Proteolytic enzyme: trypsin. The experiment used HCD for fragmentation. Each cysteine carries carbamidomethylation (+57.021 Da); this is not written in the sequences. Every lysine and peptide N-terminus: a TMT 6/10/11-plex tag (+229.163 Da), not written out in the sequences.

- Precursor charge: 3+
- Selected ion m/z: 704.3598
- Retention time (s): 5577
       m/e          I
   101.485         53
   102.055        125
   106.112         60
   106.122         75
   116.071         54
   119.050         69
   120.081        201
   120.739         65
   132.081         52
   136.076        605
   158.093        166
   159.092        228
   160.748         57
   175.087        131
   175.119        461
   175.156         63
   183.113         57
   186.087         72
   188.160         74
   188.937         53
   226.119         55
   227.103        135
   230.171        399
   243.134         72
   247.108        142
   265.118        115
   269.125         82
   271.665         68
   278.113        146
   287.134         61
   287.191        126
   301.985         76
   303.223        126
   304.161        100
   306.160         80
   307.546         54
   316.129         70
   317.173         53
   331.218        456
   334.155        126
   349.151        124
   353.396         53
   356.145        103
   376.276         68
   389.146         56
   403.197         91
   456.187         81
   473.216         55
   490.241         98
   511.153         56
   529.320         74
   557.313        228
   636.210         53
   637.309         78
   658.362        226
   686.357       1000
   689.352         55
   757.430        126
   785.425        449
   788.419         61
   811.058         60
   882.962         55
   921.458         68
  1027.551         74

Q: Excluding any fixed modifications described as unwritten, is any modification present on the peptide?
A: None to report.

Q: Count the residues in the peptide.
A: It contains 15 residues.

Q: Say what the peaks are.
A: 175.119 [y1 +R] | 304.161 [y2 +E] | 490.241 [y3 +W] | 637.309 [y4 +F] | 921.458 [y7 +NAV] | 331.218 [b1 +T] | 557.313 [b3 +PE] | 686.357 [b4 +E] | 785.425 [b5 +V] | 1027.551 [b7 +IE] | 158.093 [y1-NH3] | 287.134 [y2-NH3] | 473.216 [y3-NH3] | 303.223 [a1] | 529.320 [a3] | 658.362 [a4] | 757.430 [a5] | 186.087 [int NA] | 227.103 [int PE] | 243.134 [int IE] | 278.113 [int YN] | 306.160 [int FW-CO] | 316.129 [int WE] | 334.155 [int FW] | 349.151 [int YNA] | 356.145 [int PEE] | 102.055 [E immonium] | 120.081 [F immonium] | 136.076 [Y immonium] | 159.092 [W immonium] | 230.171 [tag ion]

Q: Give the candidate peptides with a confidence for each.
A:
* TPEEVIEYNAVFWER (0.99)

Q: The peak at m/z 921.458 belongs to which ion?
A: m/z 921.458 is assigned as y7, that is, the last 7 residues (NAVFWER), charge 1+.